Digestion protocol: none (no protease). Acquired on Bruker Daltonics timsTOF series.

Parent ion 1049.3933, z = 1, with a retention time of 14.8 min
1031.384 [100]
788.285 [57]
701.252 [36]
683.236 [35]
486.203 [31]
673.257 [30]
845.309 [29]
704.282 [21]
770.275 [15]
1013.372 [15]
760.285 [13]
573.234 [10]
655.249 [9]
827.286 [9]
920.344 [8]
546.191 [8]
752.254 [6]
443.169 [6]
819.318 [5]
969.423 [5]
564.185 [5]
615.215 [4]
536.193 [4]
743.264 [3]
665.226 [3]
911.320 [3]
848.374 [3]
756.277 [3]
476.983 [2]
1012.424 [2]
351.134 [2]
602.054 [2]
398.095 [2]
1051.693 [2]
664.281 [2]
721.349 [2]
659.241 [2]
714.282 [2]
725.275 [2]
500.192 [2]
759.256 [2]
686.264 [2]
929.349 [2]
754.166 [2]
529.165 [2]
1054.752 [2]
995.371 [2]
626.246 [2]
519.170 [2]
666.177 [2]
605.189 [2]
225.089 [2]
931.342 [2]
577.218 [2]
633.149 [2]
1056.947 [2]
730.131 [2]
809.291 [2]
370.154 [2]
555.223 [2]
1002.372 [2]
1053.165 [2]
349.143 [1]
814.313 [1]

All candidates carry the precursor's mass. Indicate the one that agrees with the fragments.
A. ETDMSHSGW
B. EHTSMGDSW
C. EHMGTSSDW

A, sequence ETDMSHSGW. Count of matched b and y ions: 10 for A, 2 for B and 2 for C.

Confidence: very strong
Fragment assignments: 349.143 [y3 +SGW], 486.203 [y4 +H], 573.234 [y5 +S], 704.282 [y6 +M], 819.318 [y7 +D], 920.344 [y8 +T], 564.185 [b5], 701.252 [b6 +H], 788.285 [b7 +S], 845.309 [b8 +G], 555.223 [y5-H2O], 686.264 [y6-H2O], 546.191 [b5-H2O], 683.236 [b6-H2O], 770.275 [b7-H2O], 827.286 [b8-H2O], 536.193 [a5], 673.257 [a6], 760.285 [a7], 1031.384 [precursor-H2O], 443.169 [internal MSHS]